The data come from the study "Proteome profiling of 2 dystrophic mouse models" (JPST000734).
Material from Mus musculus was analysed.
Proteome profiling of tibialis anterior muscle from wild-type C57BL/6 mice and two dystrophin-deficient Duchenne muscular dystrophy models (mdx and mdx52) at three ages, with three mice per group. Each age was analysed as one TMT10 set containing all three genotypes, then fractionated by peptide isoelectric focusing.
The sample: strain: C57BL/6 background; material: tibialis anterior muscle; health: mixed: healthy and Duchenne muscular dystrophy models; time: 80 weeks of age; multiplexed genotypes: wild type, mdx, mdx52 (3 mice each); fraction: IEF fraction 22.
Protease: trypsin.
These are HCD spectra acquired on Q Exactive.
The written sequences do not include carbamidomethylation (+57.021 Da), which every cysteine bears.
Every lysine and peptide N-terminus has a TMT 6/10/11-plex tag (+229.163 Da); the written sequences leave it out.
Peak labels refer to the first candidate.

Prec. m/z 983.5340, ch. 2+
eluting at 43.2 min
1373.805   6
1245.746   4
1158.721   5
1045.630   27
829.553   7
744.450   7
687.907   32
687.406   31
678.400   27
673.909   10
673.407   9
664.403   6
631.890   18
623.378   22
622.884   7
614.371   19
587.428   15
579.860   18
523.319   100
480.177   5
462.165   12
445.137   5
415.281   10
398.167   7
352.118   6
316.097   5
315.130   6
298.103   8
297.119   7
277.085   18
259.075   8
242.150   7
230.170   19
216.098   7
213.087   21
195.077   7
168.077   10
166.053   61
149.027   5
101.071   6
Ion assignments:
166.053  y_1 +M(ox)
352.118  y_3 +GE
480.177  y_4 +Q
587.428  b_1 +K
829.553  b_3 +LE
1045.630  b_5 +TD
1158.721  b_6 +I
579.860  b_6²⁺
1245.746  b_7 +S
623.378  b_7²⁺
1373.805  b_8 +Q
687.406  b_8²⁺
277.085  y_2-H2O
462.165  y_4-H2O
614.371  b_7-H2O²⁺
678.400  b_8-H2O²⁺
216.098  SQ internal
242.150  QI internal
297.119  QGE-H2O internal
315.130  QGE internal
101.071  immonium Q
230.170  cleaved tag
687.907  b_8²⁺+i
Sequences that fit:
1. KLETDISQIQGEM(ox) (prob. 99%)
Mods: oxidation on M13
Molecular formula: C78[13C]8H146N18[15N]2O29S
Calculated monoisotopic mass: 1965.0494 Da
Error: +2.0 ppm
Explained intensity: 60%
Cleavages seen: 9 of 12
Neutral mass: 1965.053 Da
Peptide ends: one end was not made by the enzyme
Residues the ladder does not order: L2-E3, T4-D5, G11-E12